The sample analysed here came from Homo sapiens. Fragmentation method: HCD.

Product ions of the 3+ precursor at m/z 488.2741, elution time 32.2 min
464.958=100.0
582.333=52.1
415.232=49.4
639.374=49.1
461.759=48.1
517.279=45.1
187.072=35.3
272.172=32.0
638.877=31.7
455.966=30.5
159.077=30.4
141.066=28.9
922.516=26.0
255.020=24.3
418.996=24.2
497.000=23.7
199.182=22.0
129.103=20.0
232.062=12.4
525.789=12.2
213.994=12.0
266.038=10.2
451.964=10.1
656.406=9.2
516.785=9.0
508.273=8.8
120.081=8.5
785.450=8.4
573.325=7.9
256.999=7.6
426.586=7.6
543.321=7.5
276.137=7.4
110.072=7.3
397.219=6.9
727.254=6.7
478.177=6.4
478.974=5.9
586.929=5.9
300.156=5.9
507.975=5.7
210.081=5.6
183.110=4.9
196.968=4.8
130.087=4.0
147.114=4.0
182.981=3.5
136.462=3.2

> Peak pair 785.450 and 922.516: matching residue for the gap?
A difference of 137.066 is observed; it matches histidine (H), residue mass 137.059.

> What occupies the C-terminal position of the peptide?
The residue is lysine (K).

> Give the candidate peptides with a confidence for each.
GEIIQHELKPNGK (prob. 0.99)

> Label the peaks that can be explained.
* 110.072 = imm. H
* 129.103 = y1-H2O
* 130.087 = y1-NH3
* 147.114 = y1
* 159.077 = a2
* 187.072 = b2
* 300.156 = b3
* 397.219 = y4-H2O
* 415.232 = y4
* 461.759 = y8^2+
* 516.785 = y9-H2O^2+
* 517.279 = y9-NH3^2+
* 525.789 = y9^2+
* 543.321 = y5
* 573.325 = b10^2+
* 582.333 = y10^2+
* 638.877 = y11^2+
* 639.374 = y6-NH3
* 656.406 = y6
* 785.450 = y7
* 922.516 = y8

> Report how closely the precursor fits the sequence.
By calculation the m/z is 488.2719, which means an error of +4.4 ppm.

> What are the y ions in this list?
y1, y4, y5, y6, y7, y8, y9, y10 and y11.